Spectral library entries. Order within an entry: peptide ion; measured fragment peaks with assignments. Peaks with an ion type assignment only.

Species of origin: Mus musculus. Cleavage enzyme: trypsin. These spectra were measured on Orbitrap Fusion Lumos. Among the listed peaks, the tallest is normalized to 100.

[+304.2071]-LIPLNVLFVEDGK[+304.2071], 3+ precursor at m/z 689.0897
120.08	20	Imm-F
183.15	4	internal-IP-CO
186.12	2	internal-NV-CO
201.12	3	internal-VE-CO
211.14	3	internal-IP
214.12	2	internal-NV
219.15	7	internal-FV-CO
229.12	3	internal-VE
233.16	3	internal-LF-CO
247.14	3	internal-FV
261.16	3	internal-LF
305.21	11	cleaved tag
325.19	39	internal-PLN
390.30	3	a1
418.30	21	b1
424.25	3	internal-PLNV
451.32	24	y1
503.39	3	a2
508.34	32	y2
531.38	100	b2
623.37	24	y3
628.43	16	b3
713.52	2	a4
734.40	6	y4-H2O
741.52	33	b4
752.41	25	y4
827.57	5	a5
833.47	3	y5-H2O
851.48	14	y5
855.56	96	b5
926.63	4	a6
954.63	46	b6
998.55	10	y6
1067.71	5	b7
Match probability: 99%

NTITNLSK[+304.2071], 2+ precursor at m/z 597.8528
187.14	10	internal-TI-CO
188.10	35	a2
197.13	5	internal-TI-H2O
198.09	48	b2-H2O
199.07	4	b2-NH3
200.14	5	internal-NL-CO
215.14	10	internal-TI
216.10	67	b2
228.13	4	internal-NL
305.21	15	cleaved tag
311.17	27	b3-H2O
312.15	4	b3-NH3
316.19	3	internal-TIT
329.18	17	b3
412.22	8	b4-H2O
413.20	3	b4-NH3
430.23	5	b4
451.32	57	y1
520.34	4	y2-H2O
538.35	100	y2
633.42	2	y3-H2O
651.43	28	y3
748.45	5	y4-NH3
765.48	17	y4
848.51	2	y5-H2O
849.50	6	y5-NH3
866.52	25	y5
Match probability: 99%